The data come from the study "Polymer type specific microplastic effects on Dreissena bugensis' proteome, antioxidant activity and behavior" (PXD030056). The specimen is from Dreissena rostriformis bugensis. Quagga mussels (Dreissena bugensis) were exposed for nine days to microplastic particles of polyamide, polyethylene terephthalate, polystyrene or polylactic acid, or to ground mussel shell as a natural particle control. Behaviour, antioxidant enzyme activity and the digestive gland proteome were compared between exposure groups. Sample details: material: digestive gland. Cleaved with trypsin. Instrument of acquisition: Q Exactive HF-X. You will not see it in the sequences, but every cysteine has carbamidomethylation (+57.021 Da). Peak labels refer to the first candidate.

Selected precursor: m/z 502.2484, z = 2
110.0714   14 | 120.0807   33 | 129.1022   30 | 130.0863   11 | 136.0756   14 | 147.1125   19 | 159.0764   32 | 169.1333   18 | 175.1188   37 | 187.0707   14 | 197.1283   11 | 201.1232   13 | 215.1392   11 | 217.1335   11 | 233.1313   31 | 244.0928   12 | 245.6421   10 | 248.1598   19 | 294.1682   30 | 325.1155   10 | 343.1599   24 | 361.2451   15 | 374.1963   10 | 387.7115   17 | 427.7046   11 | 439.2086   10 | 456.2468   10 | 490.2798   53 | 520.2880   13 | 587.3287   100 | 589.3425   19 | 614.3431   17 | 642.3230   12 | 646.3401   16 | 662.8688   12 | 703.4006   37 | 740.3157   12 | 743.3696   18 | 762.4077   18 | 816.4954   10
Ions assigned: 147.1125 is y1, 642.3230 is y6, 743.3696 is y7, 129.1022 is y1-H2O, 130.0863 is y1-NH3, 197.1283 is b2-CH4SO, 233.1313 is a2, 120.0807 is imm F
Likeliest peptide: M[Oxidation]LTGGFFSK (prob. 0.90)
Modifications: oxidation on M1
Formula: C46H70N10O13S
Theoretical neutral mass: 1002.4845 Da
Bond coverage: 3 of 8
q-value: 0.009
Order not shown by the fragments: M1-L2, G4-S8